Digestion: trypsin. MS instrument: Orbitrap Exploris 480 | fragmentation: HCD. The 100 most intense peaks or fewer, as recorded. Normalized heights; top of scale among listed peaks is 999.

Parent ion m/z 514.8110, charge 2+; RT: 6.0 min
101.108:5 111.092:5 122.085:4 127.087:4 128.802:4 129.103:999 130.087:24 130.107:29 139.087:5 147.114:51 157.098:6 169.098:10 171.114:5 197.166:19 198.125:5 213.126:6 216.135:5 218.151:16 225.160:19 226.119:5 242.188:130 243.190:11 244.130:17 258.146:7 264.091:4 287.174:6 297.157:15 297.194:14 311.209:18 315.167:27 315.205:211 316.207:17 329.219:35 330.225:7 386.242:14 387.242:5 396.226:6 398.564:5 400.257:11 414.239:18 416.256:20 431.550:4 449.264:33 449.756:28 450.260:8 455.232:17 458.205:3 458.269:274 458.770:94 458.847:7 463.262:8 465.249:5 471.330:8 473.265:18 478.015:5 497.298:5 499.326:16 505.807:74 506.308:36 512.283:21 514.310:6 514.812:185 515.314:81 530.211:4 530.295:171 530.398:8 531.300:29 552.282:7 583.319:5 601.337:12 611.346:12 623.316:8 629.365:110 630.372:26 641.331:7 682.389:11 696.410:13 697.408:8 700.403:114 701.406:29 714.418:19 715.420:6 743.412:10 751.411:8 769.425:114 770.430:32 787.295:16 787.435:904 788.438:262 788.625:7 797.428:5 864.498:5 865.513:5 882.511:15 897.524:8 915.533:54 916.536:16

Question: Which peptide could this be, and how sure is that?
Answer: IKSAVGGTPAK, high, 99%

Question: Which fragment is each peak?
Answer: 147.114 y_1, 218.151 y_2, 315.205 y_3, 416.256 y_4, 530.295 y_6, 629.365 y_7, 700.403 y_8, 787.435 y_9, 915.533 y_10, 458.269 y_10^2, 242.188 b_2, 329.219 b_3, 400.257 b_4, 499.326 b_5, 714.418 b_8, 882.511 b_10, 129.103 y_1-H2O, 130.087 y_1-NH3, 297.194 y_3-H2O, 512.283 y_6-H2O, 682.389 y_8-H2O, 769.425 y_9-H2O, 897.524 y_10-H2O, 449.264 y_10-H2O^2, 449.756 y_10-NH3^2, 225.160 b_2-NH3, 311.209 b_3-H2O, 696.410 b_8-H2O, 864.498 b_10-H2O, 471.330 a_5, 505.807 prec-H2O^2, 514.812 prec^2, 157.098 int. VG, 169.098 int. PA, 171.114 int. AV, 198.125 int. KS-H2O, 216.135 int. KS, 258.146 int. SAV, 287.174 int. KSA, 315.167 int. SAVG, 386.242 int. KSAV, 101.108 immonium K, 130.107 y_1-H2O iso1, 243.190 b_2 iso1, 316.207 y_3 iso1, 330.225 b_3 iso1, 387.242 int. KSAV iso1, 450.260 y_10-NH3^2 iso1, 458.770 y_10^2 iso1, 506.308 prec-H2O^2 iso1, 515.314 prec^2 iso1, 531.300 y_6 iso1, 630.372 y_7 iso1, 697.408 b_8-H2O iso1, 701.406 y_8 iso1, 715.420 b_8 iso1, 770.430 y_9-H2O iso1, 788.438 y_9 iso1, 916.536 y_10 iso1